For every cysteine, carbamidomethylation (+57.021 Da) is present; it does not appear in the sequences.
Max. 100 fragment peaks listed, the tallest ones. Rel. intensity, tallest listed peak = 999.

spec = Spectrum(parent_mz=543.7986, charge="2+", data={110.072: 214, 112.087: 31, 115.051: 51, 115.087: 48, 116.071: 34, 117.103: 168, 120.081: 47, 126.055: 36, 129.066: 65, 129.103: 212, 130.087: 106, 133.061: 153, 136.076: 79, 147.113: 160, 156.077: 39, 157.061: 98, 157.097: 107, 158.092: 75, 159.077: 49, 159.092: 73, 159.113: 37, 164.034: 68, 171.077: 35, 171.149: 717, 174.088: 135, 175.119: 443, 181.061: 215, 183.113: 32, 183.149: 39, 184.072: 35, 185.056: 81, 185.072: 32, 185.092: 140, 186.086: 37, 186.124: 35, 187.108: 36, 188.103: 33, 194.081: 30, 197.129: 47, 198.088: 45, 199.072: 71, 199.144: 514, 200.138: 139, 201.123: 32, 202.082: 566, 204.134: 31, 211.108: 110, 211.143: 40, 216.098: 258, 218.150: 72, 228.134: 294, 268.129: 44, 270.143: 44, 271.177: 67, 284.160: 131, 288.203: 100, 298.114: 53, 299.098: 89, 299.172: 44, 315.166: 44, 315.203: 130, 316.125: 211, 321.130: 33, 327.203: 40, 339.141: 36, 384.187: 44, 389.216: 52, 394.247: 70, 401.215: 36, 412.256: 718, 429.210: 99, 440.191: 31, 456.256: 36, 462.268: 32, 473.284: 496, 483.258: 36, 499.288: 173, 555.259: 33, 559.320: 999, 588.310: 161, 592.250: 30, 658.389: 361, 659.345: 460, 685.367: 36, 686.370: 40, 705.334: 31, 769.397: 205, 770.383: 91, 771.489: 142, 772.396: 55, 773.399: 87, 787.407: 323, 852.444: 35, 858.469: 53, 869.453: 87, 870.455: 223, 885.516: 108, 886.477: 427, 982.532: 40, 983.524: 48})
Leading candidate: NSNIVPSTVR
Probability: 99%
Alternative assignments: none
Modifications: none; Elemental formula: C45H79N15O16; Mass error: -0.3 ppm; Matched intensity: 27%; Bond coverage: 6 of 9; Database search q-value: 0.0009; Order not shown by the fragments: N1-S2, S7-V9
Ions assigned:
Imm-R-NH3 112.09
y1-NH3 158.09
a2 174.09
y1 175.12
b2-H2O 184.07
b2-NH3 185.06
b2 202.08
int(VPS) 284.16
b3-H2O 298.11
b3-NH3 299.10
int(SNI) 315.17
b3 316.13
int(NIV) 327.20
a4 401.22
b4 429.21
y4 462.27
y5 559.32
y6 658.39
y8 885.52

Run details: The study's record names Spodoptera frugiperda and Trichoplusia ni. Sample details: strain: Sf21; material: cells; extract: tryptic peptides, high pH reversed-phase prefractionated; method: MaxQuant Andromeda peak list, HCD FTMS. Digestion protease: trypsin. Peaks come from MaxQuant's processed lists, in which most multiply charged fragments are given as 1+.